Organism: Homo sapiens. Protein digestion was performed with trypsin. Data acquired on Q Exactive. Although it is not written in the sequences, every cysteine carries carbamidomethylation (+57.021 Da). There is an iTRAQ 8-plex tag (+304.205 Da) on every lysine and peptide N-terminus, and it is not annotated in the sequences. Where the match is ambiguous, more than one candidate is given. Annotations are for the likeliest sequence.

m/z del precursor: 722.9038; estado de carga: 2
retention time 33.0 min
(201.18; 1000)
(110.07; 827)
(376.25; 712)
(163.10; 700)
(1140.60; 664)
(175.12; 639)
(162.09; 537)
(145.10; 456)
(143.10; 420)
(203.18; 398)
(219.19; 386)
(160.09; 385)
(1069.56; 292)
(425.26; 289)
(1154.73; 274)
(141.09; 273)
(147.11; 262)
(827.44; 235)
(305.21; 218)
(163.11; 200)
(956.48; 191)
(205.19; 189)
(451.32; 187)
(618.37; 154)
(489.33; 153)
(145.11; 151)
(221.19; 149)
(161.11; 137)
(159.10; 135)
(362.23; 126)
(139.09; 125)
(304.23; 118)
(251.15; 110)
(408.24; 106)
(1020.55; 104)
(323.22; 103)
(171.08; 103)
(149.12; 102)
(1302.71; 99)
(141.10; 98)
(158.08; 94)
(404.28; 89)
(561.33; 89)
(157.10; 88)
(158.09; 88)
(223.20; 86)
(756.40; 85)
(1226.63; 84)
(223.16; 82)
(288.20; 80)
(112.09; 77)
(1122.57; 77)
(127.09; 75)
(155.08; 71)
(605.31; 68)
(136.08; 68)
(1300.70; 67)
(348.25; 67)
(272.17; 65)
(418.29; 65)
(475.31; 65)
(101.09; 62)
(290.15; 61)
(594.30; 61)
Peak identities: y1 +R 175.12, y2 +I 288.20, y3 +H 425.26, y6 +TTE 756.40, y7 +A 827.44, y8 +E 956.48, y9 +L 1069.56, b1 +A 376.25, b2 +L 489.33, b3 +E 618.37, b7 1020.55, y1-17 158.09, y3-17 408.24, a1 348.25, imm(H) 110.07, imm(R-17) 112.09
Likeliest peptide: ALEATTEHIR (confidence 0.99)
Modified residues: only the fixed ones; Calculated mass: 1443.7988 Da; Intensity explained: 30%; Cleavages seen: 7 of 9; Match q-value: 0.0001; Protein: Talin-1 (TLN1, Q9Y490); Position in protein: 2145-2154; Species: Homo sapiens; Observed mass: 1443.793 Da; Residues whose order the peaks leave open: T5-E7